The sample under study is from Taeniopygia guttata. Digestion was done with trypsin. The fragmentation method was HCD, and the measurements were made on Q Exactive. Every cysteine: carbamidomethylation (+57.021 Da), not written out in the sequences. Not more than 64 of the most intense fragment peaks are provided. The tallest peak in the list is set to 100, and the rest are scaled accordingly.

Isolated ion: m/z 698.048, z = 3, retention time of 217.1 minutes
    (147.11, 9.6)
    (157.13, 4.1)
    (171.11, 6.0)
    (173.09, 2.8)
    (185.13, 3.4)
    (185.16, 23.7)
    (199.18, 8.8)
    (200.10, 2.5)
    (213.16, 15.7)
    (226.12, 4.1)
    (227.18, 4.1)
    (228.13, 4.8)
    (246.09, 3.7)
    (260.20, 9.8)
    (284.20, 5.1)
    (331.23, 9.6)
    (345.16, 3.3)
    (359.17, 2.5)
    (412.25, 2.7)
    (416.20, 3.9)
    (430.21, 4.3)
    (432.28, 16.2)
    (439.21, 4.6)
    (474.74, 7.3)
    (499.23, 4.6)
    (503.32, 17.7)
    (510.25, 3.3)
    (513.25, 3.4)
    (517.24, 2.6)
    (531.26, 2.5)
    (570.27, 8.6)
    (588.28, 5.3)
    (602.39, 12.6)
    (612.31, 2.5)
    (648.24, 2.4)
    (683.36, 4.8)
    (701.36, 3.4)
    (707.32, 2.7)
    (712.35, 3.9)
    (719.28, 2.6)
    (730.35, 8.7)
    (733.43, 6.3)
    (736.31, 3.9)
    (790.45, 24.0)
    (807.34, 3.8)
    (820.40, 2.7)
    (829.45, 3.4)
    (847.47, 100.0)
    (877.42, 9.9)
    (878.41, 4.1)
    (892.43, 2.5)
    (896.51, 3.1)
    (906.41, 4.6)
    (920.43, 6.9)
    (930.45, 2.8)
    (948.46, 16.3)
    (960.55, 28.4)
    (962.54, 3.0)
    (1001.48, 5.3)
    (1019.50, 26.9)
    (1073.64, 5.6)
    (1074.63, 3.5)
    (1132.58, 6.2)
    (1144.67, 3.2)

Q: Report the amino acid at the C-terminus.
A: K = lysine.

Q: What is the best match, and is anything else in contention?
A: VIAQGCTFAALLGGMVATALK - 99%

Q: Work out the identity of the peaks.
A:
ion	m/z
y1	147.11
IA-CO internal	157.13
LG internal	171.11
AT internal	173.09
IA internal	185.13
a2	185.16
LL-CO internal	199.18
AQ internal	200.10
b2	213.16
LL internal	227.18
LGG internal	228.13
GGM internal	246.09
y2	260.20
b3	284.20
y3	331.23
GGMV internal	345.16
LGGM internal	359.17
b4	412.25
y4	432.28
y5	503.32
y6	602.39
b7-H2O	712.35
b7	730.35
y7	733.43
y8	790.45
y9-H2O	829.45
y9	847.47
b8	877.42
b9-H2O	930.45
b9	948.46
y10	960.55
b10-H2O	1001.48
b10	1019.50
y11	1073.64
b11	1132.58
y12	1144.67

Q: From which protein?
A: HIG1 hypoxia inducible domain family member 2A (HIGD2A, B5FY22), residues 70 to 90.

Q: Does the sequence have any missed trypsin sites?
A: The peptide contains none.

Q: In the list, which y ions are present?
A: y1, y2, y3, y4, y5, y6, y7, y8, y9, y10, y11 and y12.